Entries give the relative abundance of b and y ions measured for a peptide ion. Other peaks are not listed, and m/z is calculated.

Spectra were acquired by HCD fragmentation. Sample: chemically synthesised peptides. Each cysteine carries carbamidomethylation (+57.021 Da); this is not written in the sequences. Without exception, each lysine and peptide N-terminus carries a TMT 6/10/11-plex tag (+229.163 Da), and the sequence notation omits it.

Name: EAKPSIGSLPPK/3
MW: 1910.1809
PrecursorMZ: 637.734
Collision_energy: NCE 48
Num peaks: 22
237.17 70 y2^2+
285.69 40 y3^2+
359.21 480 b1
376.28 999 y1
394.26 180 b3^2+
414.26 90 y6^2+
430.25 290 b2
442.78 30 b4^2+
473.33 859 y2
486.30 220 b5^2+
542.84 80 b6^2+
570.38 430 y3
571.35 210 b7^2+
614.87 80 b8^2+
683.47 10 y4
768.46 10 b11^2+
770.50 10 y5
787.51 140 b3
827.52 20 y6
884.56 10 b4
971.59 20 b5
1141.70 20 b7

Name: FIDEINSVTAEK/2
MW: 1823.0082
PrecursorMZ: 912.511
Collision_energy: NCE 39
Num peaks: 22
376.28 549 y1
377.24 769 b1
490.32 280 b2
505.32 280 y2
576.36 310 y3
605.35 999 b3
677.40 490 y4
734.39 659 b4
776.47 130 y5
847.48 260 b5
863.50 200 y6
961.52 240 b6
977.55 260 y7
1048.55 230 b7
1090.63 120 y8
1147.62 90 b8
1219.67 160 y9
1248.67 80 b9
1319.70 40 b10
1334.70 100 y10
1447.78 60 y11
1448.75 70 b11

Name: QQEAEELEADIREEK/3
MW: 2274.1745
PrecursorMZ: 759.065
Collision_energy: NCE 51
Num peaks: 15
253.16 629 y2^2+
358.23 999 b1
376.28 450 y1
395.73 50 y4^2+
452.28 300 y5^2+
486.29 549 b2
505.32 280 y2
615.33 839 b3
634.36 340 y3
686.37 480 b4
815.41 509 b5
903.55 140 y5
944.45 320 b6
1057.54 50 b7
1372.64 20 b10